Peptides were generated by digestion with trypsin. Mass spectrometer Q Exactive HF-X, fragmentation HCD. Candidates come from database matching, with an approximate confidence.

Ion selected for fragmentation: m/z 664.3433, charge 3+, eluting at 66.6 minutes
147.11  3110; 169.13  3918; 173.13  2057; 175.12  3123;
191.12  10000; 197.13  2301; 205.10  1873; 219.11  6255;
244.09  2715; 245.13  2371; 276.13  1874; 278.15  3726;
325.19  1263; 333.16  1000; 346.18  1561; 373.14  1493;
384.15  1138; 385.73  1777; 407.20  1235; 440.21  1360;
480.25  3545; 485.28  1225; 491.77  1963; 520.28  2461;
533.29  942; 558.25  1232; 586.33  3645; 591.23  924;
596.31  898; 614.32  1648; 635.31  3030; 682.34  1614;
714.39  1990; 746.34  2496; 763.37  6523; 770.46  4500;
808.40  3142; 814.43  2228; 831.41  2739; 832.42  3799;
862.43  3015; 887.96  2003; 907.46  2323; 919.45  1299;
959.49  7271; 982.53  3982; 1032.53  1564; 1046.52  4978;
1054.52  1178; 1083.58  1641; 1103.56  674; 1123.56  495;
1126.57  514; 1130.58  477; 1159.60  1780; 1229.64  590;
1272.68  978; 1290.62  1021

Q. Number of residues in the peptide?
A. The peptide has 17 residues.

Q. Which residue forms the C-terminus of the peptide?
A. The residue is lysine (K).

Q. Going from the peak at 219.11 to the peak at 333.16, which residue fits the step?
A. Gap of 114.05 observed, consistent with residue mass 114.04 for asparagine (N).

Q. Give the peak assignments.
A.
y1 +K	147.11
y2 +M	278.15
y3 +E	407.20
y4 +L	520.28
y5 +D	635.31
y6 +Q	763.37
y7 +V	862.43
y8 +P	959.49
y8 2+	480.25
y9 +S	1046.52
y10 +L	1159.60
y11 +L	1272.68
b2 +FA	219.11
b3 +N	333.16
b7	832.42
b9 +LS	1032.53
y6-NH3	746.34
a2	191.12
internal PV-CO	169.13
internal PV	197.13
internal NE	244.09
internal PVQ	325.19
internal NEE	373.14
internal PVQD	440.21
internal PVQDLE	682.34

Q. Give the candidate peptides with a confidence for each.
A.
1) FANEEKLLSPVQDLEMK	99%

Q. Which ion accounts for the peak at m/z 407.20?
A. The annotation at m/z 407.20 is y3, which stands for the last 3 residues (EMK), charge 1+.

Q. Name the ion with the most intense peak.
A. The ion observed at m/z 191.12 is a2. It represents the first 2 residues (FA), charge 1+, minus CO.

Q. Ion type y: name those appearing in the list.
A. y1, y2, y3, y4, y5, y6, y7, y8, y9, y10 and y11.